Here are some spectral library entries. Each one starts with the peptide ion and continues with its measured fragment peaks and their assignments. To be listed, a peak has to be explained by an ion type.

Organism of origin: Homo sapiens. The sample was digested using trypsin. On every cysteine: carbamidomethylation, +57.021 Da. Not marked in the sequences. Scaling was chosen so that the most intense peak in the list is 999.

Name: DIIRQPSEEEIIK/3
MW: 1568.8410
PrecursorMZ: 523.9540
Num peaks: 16
147.113 272 y1
185.093 35 internal-PS
187.144 348 y3 2+
201.123 999 a2
229.118 123 b2
260.197 92 y2
270.190 31 internal-IR
498.305 42 b4
598.365 27 a5
626.358 84 b5
631.364 27 y5
847.436 59 y7
944.490 28 y8
1228.658 99 y10
1324.714 106 y11-NH3
1341.735 699 y11
Conf.: 0.99

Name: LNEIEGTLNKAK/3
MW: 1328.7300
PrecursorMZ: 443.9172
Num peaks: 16
147.113 560 y1
200.141 127 a2
201.123 289 y2-NH3
211.107 175 b2-NH3
218.150 145 y2
228.134 278 b2
357.174 255 b3
460.288 279 y4
573.369 216 y5
731.441 766 y7
842.474 659 y8-H2O
860.484 999 y8
973.569 402 y9
1084.606 147 y10-H2O
1199.634 135 y11-NH3
1216.657 154 y11
Conf.: 0.99

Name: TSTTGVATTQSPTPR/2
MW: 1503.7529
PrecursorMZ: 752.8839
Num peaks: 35
157.097 20 internal-GV
159.076 20 internal-TG
161.092 39 a2
171.076 57 b2-H2O
175.119 13 y1
185.092 56 internal-SP
189.087 53 b2
203.103 22 internal-TT
242.114 48 internal-TTG-H2O
255.145 20 y2-NH3
258.144 33 internal-TGV
260.124 20 internal-TTG
272.125 78 b3-H2O
272.171 41 y2
359.192 32 internal-TTGV
373.171 57 b4-H2O
383.189 15 internal-SPTP
470.272 78 y4
519.281 21 a6
529.260 40 b6-H2O
547.267 17 b6
557.304 126 y5
618.307 14 b7
685.364 98 y6
786.410 218 y7
869.453 11 y8-H2O
887.457 463 y8
940.480 80 y9-H2O
958.495 999 y9
1057.564 189 y10
1096.566 31 y11-H2O
1114.585 449 y11
1197.615 20 y12-H2O
1215.630 221 y12
1316.678 59 y13
Conf.: 0.99